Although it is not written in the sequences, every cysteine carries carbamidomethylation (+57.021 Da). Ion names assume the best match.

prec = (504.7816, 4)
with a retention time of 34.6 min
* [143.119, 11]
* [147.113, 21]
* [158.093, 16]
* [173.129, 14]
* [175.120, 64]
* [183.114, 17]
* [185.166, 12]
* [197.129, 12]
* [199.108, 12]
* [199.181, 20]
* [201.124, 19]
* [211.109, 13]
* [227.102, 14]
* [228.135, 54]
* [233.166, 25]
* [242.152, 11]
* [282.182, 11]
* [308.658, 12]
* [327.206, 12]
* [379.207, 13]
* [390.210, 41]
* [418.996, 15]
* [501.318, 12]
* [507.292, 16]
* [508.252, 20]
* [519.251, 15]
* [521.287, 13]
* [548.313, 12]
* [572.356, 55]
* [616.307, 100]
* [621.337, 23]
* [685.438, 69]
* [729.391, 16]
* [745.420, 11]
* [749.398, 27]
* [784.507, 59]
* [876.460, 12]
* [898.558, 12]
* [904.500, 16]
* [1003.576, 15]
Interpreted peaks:
175.120 → y1
390.210 → y4
519.251 → y5
616.307 → y6
308.658 → y6++
729.391 → y7
876.460 → y8
1003.576 → b9
158.093 → y1-NH3
379.207 → LQH internal
Rank 1: VGLQHLQLNHFIPEAGSR
Conf.: very likely
Mods: none
From protein: Collagen type VI alpha 3 chain (COL6A3, A0A286XZP1)
Precursor neutral mass: 2015.097 Da
Order not shown by the fragments: V1-N9, A15-S17

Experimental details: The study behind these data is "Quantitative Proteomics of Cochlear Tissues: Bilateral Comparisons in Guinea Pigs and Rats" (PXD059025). Species listed for the study: Rattus norvegicus and Cavia porcellus. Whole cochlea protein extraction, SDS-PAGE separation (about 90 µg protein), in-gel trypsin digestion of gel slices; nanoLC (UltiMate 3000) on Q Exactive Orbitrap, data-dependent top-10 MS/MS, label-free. Conditions of this sample: run type: fraction series; material: cochlea (whole tissue); health: healthy; extract: SDS-PAGE in-gel trypsin digest; fraction: gel slice 2. Digest: trypsin. The spectra come from Q Exactive, and fragmentation was by HCD.